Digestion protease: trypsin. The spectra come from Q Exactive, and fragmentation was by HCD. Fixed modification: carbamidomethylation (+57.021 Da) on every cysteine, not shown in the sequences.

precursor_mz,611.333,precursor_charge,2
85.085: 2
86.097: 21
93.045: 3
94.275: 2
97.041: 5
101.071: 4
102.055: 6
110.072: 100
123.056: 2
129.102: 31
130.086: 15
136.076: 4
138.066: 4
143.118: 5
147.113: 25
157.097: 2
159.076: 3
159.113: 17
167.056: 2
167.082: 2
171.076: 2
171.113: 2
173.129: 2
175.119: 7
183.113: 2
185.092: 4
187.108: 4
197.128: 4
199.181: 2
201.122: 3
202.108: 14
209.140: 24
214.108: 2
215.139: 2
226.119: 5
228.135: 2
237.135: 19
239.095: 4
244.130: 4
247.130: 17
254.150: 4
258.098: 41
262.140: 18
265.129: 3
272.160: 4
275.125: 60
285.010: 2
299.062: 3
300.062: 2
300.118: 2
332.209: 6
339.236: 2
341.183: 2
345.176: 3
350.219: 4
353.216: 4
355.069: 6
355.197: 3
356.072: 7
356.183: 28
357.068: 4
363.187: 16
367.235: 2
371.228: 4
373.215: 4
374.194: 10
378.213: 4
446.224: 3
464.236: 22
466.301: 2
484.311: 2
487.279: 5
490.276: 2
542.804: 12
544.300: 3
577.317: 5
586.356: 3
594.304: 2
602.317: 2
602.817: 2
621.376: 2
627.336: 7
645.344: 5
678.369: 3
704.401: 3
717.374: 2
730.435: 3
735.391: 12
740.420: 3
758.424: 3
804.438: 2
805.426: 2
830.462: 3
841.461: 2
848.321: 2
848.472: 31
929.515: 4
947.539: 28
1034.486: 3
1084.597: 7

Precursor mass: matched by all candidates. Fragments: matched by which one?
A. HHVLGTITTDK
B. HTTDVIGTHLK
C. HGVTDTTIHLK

Result: A, HHVLGTITTDK.

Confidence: 0.99
Interpreted peaks: immonium L/I at 86.097 | immonium H at 110.072 | y1-H2O at 129.102 | y1-NH3 at 130.086 | int. LG-CO at 143.118 | y1 at 147.113 | int. GT at 159.076 | int. LG at 171.113 | int. TI-H2O at 197.128 | int. HV-CO at 209.140 | int. TI at 215.139 | int. HV at 237.135 | y2-H2O at 244.130 | a2 at 247.130 | int. LGT-H2O at 254.150 | y2 at 262.140 | int. LGT at 272.160 | b2 at 275.125 | y3-H2O at 345.176 | int. HVL at 350.219 | b3-H2O at 356.183 | y3 at 363.187 | int. VLGT at 371.228 | b3 at 374.194 | y4-H2O at 446.224 | y4 at 464.236 | b4 at 487.279 | y10++ at 542.804 | b5 at 544.300 | y5 at 577.317 | p-NH3++ at 602.817 | b6-H2O at 627.336 | b6 at 645.344 | y6 at 678.369 | y7-H2O at 717.374 | a7 at 730.435 | y7 at 735.391 | b7-H2O at 740.420 | b7 at 758.424 | y8-H2O at 830.462 | b8-H2O at 841.461 | y8 at 848.472 | y9 at 947.539 | y10 at 1084.597